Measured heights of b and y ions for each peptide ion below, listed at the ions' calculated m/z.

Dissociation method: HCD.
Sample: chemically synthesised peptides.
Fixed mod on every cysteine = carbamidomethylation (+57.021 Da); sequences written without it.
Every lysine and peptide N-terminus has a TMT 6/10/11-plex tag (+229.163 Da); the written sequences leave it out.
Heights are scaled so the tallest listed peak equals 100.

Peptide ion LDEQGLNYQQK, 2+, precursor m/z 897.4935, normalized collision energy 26
343.254 40 b1
376.276 56 y1
458.281 100 b2
504.334 40 y2
587.324 46 b3
632.393 31 y3
715.382 40 b4
772.404 18 b5
795.456 29 y4
885.488 32 b6
909.499 39 y5
999.531 30 b7
1022.583 12 y6
1079.605 37 y7
1162.594 21 b8
1207.663 24 y8
1290.653 21 b9
1336.706 46 y9
1418.711 19 b10
1451.733 27 y10

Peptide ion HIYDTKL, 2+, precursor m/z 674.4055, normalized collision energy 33
367.229 100 b1
480.313 54 b2
489.360 6 y2
590.407 90 y3
608.858 27 b6^2
643.377 22 b3
705.434 25 y4
758.403 65 b4
859.451 6 b5
868.498 69 y5
981.582 52 y6

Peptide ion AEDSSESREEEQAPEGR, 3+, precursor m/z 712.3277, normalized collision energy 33
175.119 8 y1
232.140 58 y2
301.207 5 b1
361.183 1 y3
430.250 5 b2
458.236 18 y4
529.273 13 y5
545.277 44 b3
546.262 19 b8^2
600.784 2 y10^2
610.783 6 b9^2
632.309 4 b4
644.300 100 y11^2
657.331 18 y6
675.305 18 b10^2
719.341 8 b5
739.826 28 b11^2
752.337 2 y13^2
786.374 16 y7
795.853 80 y14^2
803.855 25 b12^2
839.374 45 b13^2
848.383 44 b6
853.367 10 y15^2
887.900 3 b14^2
915.417 9 y8
917.888 11 y16^2
935.416 4 b7
952.421 81 b15^2
980.932 19 b16^2
1044.459 10 y9

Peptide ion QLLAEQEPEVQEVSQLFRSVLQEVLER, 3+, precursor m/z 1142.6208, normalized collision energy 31
175.119 42 y1
304.162 3 y2
358.229 51 b1
417.246 5 y3
471.313 44 b2
516.314 18 y4
584.397 54 b3
614.854 2 y10^2
645.357 3 y5
655.434 32 b4
688.388 2 y11^2
744.930 2 y12^2
773.415 5 y6
784.477 30 b5
808.960 2 y13^2
852.476 5 y14^2
886.499 7 y7
902.010 22 y15^2
912.535 20 b6
985.568 3 y8
1041.578 67 b7
1072.600 11 y9
1080.095 25 y18^2
1177.631 7 b18^2
1193.142 100 y20^2
1221.147 5 b19^2
1257.664 24 y21^2
1267.673 10 b9
1270.682 8 b20^2
1321.693 35 y22^2
1327.224 7 b21^2
1366.742 8 b10
1386.214 27 y23^2
1421.733 63 y24^2
1455.774 14 b23^2
1478.275 47 y25^2
1494.800 2 b11
1505.308 6 b24^2
1534.817 34 y26^2
1561.850 3 b25^2
1623.843 4 b12
1626.372 17 b26^2

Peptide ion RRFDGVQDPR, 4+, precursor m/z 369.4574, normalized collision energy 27
175.119 13 y1
268.827 38 b4^3
272.172 100 y2
287.835 12 b5^3
320.857 4 b6^3
363.544 19 b7^3
401.886 62 b8^3
402.738 8 b4^2
431.248 10 b5^2
480.782 16 b6^2
515.257 2 y4
544.812 11 b7^2
671.347 2 y6

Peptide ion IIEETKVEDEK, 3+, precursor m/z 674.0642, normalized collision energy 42
343.254 100 b1
376.276 46 y1
456.338 33 b2
505.318 73 y2
585.381 31 b3
586.868 13 b6^2
603.361 6 y6^2
620.345 21 y3
636.402 6 b7^2
653.885 10 y7^2
700.924 6 b8^2
714.424 21 b4
718.406 7 y8^2
749.388 24 y4
758.437 20 b9^2
782.927 9 y9^2
815.471 9 b5
822.958 3 b10^2
839.469 12 y10^2
848.456 18 y5
1306.762 1 y7

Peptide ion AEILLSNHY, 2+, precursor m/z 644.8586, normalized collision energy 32
182.081 2 y1
301.207 6 b1
319.140 51 y2
430.250 24 b2
433.183 9 y3
520.215 11 y4
543.334 46 b3
554.322 33 b8^2
633.299 6 y5
656.418 92 b4
746.383 4 y6
769.502 74 b5
856.534 65 b6
859.467 2 y7
970.577 100 b7
988.510 3 y8

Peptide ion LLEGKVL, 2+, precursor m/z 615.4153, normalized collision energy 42
231.170 24 y2
343.254 100 b1
456.338 43 b2
500.334 27 b5^2
549.868 10 b6^2
585.381 39 b3
588.428 13 y3
642.402 20 b4
645.450 40 y4
774.492 26 y5
887.576 31 y6

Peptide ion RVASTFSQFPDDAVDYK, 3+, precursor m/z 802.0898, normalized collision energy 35
193.639 1 b1^2
372.732 6 b5^2
376.276 42 y1
446.266 12 b6^2
489.782 21 b7^2
539.339 95 y2
553.811 100 b8^2
556.377 3 b3
576.293 9 y8^2
627.346 31 b9^2
643.409 1 b4
649.827 4 y9^2
654.366 90 y3
675.872 2 b10^2
733.385 13 b11^2
744.457 4 b5
753.434 34 y4
790.899 41 b12^2
824.472 29 y5
826.418 10 b13^2
875.952 2 b14^2
891.525 9 b6
933.465 5 b15^2
939.498 22 y6
978.557 21 b7
1054.525 27 y7
1106.616 45 b8
1151.578 72 y8
1253.684 23 b9
1298.647 5 y9
1465.764 2 b11
1580.791 4 b12

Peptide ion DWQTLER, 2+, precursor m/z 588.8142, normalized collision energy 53
175.119 70 y1
304.162 6 y2
345.197 100 b1
417.246 4 y3
518.293 2 y4
531.276 25 b2
659.335 15 b3
760.383 1 b4
832.431 3 y6

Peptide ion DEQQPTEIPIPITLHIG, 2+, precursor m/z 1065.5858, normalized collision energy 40
326.182 36 y3
345.197 18 b1
474.240 19 b2
540.314 5 y5
602.298 40 b3
730.357 100 b4
750.451 8 y7
827.410 4 b5
928.457 13 b6
1057.500 80 b7
1170.584 51 b8
1267.637 9 b9
1380.721 21 b10

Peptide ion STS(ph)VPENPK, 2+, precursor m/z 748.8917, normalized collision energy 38
317.202 23 b1
376.276 16 y1
407.237 3 y5^2
418.250 19 b2
473.328 99 y2
585.248 2 b3
587.371 30 y3
684.317 3 b4
716.414 5 y4
813.467 100 y5
910.412 3 b6
912.535 14 y6
1024.455 3 b7

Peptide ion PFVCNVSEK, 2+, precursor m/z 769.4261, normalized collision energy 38
327.223 6 b1
376.276 90 y1
474.291 100 b2
505.318 26 y2
573.360 62 b3
592.350 73 y3
691.419 21 y4
733.390 34 b4
805.462 30 y5
847.433 50 b5
946.502 30 b6
965.492 54 y6
1033.534 13 b7
1064.561 17 y7
1162.576 13 b8
1211.629 10 y8

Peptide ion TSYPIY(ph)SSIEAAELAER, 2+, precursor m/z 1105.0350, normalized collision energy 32
175.119 45 y1
304.162 7 y2
331.218 37 b1
375.199 12 y3
418.250 51 b2
488.283 21 y4
581.313 100 b3
617.325 12 y5
688.362 16 y6
759.400 32 y7
791.450 13 b5
814.882 6 y14^2
888.442 9 y8
1088.558 13 y10
1175.590 10 y11
1450.670 9 b10
1628.757 42 y14
1791.820 7 y15